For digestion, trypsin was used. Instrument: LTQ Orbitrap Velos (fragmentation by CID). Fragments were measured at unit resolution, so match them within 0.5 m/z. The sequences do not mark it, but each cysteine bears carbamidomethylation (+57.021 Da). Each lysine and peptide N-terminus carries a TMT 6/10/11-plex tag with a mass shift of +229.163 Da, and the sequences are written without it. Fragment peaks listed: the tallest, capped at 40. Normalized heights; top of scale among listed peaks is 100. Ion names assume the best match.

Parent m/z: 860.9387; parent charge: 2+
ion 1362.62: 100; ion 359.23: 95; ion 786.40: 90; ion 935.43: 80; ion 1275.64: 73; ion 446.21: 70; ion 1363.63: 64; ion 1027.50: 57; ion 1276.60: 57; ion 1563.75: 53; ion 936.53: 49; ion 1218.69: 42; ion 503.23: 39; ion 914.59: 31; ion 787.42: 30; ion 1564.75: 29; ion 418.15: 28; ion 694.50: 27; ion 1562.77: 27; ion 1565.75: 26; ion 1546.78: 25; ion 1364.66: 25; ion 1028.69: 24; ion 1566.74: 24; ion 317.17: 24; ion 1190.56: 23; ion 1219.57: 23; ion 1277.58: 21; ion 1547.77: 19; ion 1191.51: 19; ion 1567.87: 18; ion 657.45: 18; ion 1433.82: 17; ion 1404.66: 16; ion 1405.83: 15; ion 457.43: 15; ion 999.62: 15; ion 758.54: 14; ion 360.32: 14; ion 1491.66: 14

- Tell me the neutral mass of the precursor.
  1719.863 Da, which is the difference m/z − 1.00728 multiplied by 2.

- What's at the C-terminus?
  The residue is arginine (R).

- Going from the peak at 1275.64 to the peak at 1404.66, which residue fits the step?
  It works out to 129.02, which fits glutamate (E) (residue mass 129.04).

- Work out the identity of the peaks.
  1362.62 (b12); 359.23 (y3); 786.40 (b6); 935.43 (y9); 1275.64 (y13); 446.21 (b2); 1363.63 (b12 M+1); 1027.50 (b9); 1276.60 (y13 M+1); 936.53 (y9 M+1); 1218.69 (y12); 503.23 (b3); 914.59 (b8); 787.42 (b6 M+1); 418.15 (a2); 1546.78 (b14); 1028.69 (b9 M+1); 317.17 (b1); 1190.56 (b10); 1219.57 (y12 M+1); 1547.77 (b14 M+1); 1191.51 (b10 M+1); 657.45 (b5); 1404.66 (y14); 1405.83 (y14 M+1); 360.32 (y3 M+1)

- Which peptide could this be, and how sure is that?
  * SEGPGEAGLYGDALR - 0.99

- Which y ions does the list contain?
  y3, y9, y12, y13 and y14.

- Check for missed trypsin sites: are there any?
  No missed cleavages.

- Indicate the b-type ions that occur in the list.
  b1, b2, b3, b5, b6, b8, b9, b10, b12 and b14.